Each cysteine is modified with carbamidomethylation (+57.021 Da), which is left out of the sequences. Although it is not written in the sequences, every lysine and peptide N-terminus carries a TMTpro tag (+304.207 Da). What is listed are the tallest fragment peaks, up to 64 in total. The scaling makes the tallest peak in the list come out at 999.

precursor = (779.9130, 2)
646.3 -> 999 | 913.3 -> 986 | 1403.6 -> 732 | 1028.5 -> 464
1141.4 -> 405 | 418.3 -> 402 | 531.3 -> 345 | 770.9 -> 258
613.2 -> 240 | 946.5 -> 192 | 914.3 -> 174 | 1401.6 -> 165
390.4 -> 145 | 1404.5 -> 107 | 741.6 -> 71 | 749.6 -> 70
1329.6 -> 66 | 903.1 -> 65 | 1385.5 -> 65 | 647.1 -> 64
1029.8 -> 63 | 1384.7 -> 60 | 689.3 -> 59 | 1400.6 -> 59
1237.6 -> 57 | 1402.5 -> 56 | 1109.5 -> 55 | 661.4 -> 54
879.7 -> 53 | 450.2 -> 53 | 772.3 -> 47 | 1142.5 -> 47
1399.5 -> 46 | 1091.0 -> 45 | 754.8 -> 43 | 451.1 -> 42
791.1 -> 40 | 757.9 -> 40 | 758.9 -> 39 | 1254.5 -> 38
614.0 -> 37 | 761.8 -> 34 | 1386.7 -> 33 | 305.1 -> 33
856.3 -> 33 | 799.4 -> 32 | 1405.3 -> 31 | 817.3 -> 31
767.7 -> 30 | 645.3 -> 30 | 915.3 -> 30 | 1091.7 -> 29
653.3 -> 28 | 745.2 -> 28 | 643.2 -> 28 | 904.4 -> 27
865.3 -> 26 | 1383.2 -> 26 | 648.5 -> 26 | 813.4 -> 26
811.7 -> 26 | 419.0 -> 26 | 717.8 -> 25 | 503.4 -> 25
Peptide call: LIN[+0.9840]GNEYQFR
Estimated confidence: almost certain, 98%
Formula: C64[13C]7H108N16[15N]2O21
Calculated monoisotopic mass: 1557.8112 Da
Bond coverage: 9 of 9
Taxon: Homo sapiens
Measured neutral mass: 1557.811 Da
Labelled peaks: 305.1 is y2-NH3, 390.4 is a1, 418.3 is b1, 450.2 is y3, 503.4 is a2, 531.3 is b2, 613.2 is y4, 614.0 is y4 iso1, 646.3 is b3, 647.1 is b3 iso1, 770.9 is p-H2O^2, 799.4 is b5-H2O, 817.3 is b5, 856.3 is y6, 913.3 is y7, 914.3 is y7 iso1, 946.5 is b6, 1028.5 is y8, 1109.5 is b7, 1141.4 is y9, 1142.5 is y9 iso1, 1237.6 is b8, 1384.7 is b9, 1385.5 is b9 iso1

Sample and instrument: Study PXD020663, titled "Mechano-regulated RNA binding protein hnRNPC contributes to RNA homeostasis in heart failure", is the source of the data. Origin (species): Homo sapiens. Cleavage enzyme: trypsin. Measured on Orbitrap Fusion Lumos (CID). Low-resolution MS/MS; allow 0.5 m/z on fragment masses.